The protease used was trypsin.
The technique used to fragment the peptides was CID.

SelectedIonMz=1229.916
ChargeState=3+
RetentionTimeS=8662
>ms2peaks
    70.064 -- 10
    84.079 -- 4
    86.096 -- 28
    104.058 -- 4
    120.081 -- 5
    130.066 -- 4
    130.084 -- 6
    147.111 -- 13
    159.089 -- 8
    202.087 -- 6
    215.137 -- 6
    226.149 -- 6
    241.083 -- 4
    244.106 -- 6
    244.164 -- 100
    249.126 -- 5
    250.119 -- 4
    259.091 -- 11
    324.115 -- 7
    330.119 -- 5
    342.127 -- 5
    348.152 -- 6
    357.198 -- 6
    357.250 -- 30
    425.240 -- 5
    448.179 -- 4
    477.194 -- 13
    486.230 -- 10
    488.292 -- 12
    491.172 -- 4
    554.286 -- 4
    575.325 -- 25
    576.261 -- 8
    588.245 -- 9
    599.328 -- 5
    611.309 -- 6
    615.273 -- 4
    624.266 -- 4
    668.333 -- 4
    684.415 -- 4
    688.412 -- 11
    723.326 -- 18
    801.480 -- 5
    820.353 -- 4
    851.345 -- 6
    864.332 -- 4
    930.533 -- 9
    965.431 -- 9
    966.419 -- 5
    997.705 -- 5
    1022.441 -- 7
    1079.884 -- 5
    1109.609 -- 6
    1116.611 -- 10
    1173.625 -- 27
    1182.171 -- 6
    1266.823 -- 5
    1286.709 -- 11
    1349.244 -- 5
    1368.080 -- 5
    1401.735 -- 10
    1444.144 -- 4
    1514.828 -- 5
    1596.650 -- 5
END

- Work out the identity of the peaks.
  147.111 y1 +K, 244.164 y2 +P, 357.250 y3 +L, 488.292 y4 +M, 575.325 y5 +S, 688.412 y6 +L, 801.480 y7 +L, 930.533 y8 +E, 1116.611 y9 +W, 1173.625 y10 +G, 1286.709 y11 +I, 1401.735 y12 +D, 1514.828 y13 +L, 348.152 b3 +FEA, 477.194 b4 +E, 624.266 b5 +F, 723.326 b6 +V, 965.431 b8 +NQ, 1022.441 b9 +G, 130.084 y1-NH3, 820.353 b7-NH3, 1596.650 b14-H2O, 249.126 a2, 215.137 internal TL, 244.106 internal GW, 259.091 internal EE, 448.179 internal QGFD, 486.230 internal IGWE, 70.064 imm. P, 84.079 imm. K-NH3, 86.096 imm. L/I, 120.081 imm. F, 159.089 imm. W

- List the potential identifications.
  FEAEFVNQGFDSDQSIEETLDIGWELLSMLPK - confident

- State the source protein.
  A-type ATP synthase subunit B (atpB, I3R1D2), residues 411 to 442.